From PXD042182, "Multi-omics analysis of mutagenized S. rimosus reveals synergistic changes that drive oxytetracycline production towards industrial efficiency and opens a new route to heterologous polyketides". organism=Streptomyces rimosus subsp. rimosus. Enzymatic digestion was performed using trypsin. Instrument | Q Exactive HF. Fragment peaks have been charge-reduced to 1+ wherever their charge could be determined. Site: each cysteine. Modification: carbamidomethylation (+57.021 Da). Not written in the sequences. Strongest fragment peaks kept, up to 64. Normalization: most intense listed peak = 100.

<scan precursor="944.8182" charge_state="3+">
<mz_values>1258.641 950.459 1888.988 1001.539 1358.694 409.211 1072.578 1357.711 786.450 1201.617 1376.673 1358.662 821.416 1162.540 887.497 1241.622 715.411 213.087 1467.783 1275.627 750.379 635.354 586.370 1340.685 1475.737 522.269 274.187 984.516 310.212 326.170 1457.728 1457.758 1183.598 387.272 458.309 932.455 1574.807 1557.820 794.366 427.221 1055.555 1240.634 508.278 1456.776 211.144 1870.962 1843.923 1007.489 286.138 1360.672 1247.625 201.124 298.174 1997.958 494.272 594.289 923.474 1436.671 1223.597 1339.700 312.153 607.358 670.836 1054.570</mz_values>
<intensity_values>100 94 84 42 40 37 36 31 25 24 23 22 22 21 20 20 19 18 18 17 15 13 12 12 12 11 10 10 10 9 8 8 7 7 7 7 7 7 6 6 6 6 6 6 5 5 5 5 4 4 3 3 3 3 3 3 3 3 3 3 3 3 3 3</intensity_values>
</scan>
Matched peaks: 274.187 (y2); 387.272 (y3); 458.309 (y4); 586.370 (y5); 715.411 (y6); 786.450 (y7); 887.497 (y8); 1001.539 (y9); 1072.578 (y10); 1201.617 (y11); 1258.641 (y12); 1357.711 (y13); 1456.776 (y14); 1557.820 (y15); 522.269 (b5); 635.354 (b6); 750.379 (b7); 821.416 (b8); 950.459 (b9); 1162.540 (b11); 1275.627 (b12); 1376.673 (b13); 1475.737 (b14); 1574.807 (b15); 1223.597 (b24++); 984.516 (y9-NH3); 1054.570 (y10-H2O); 1055.555 (y10-NH3); 1183.598 (y11-H2O); 1240.634 (y12-H2O); 1241.622 (y12-NH3); 1339.700 (y13-H2O); 1340.685 (y13-NH3); 932.455 (b9-H2O); 1358.662 (b13-H2O); 1457.728 (b14-H2O); 494.272 (a5); 607.358 (a6); 1247.625 (a12); 201.124 (int. TV); 213.087 (int. PD); 286.138 (int. VGE); 326.170 (int. PDL); 427.221 (int. PDLT)
First choice: GVHDLLDAEPDLTVVGEANTAEQALVR, 99%
Modified residues: none; Formula: C121H198N34O44; Calculated mass: 2831.4301 Da; Backbone bonds with an ion: 20 of 26; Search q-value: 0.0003; Protein: Transcriptional regulatory protein DevR (DosR) (devR6, A0ABY3ZCD7); Residues: 28-54; Species: Streptomyces rimosus; Observed mass: 2831.433 Da; Order not shown by the fragments: G1-L5, P10-D11, V26-R27